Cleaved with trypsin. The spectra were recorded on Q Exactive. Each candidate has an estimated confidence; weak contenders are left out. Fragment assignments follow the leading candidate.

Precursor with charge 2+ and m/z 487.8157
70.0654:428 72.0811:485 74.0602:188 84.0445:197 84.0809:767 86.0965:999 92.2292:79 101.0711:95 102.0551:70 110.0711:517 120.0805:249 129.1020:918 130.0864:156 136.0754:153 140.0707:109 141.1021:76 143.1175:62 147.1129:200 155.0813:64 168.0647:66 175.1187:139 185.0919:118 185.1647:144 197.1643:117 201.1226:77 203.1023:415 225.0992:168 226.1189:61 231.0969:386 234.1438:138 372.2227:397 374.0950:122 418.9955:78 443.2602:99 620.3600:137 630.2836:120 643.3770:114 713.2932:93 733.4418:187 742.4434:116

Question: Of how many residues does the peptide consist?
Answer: Number of residues: 9.

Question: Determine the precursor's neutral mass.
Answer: 973.617 Da; that is (m/z − 1.00728) times 2.

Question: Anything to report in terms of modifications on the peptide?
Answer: No, none.

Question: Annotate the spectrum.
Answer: y1 at 147.1129 | y2 at 234.1438 | y6 at 620.3600 | y7 at 733.4418 | y1-H2O at 129.1020 | y1-NH3 at 130.0864 | imm T at 74.0602 | imm K-NH3 at 84.0809 | imm L/I at 86.0965

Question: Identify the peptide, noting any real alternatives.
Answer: KIIATTLSK 0.99

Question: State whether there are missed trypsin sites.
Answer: Uncut after K1; total 1.

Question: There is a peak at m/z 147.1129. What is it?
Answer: That peak, m/z 147.1129, is y1: the last residue (K), charge 1+.

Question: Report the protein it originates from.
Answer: mitogen-activated protein kinase kinase kinase (MAP3K5, A0A8C0M897), residues 1096 to 1104.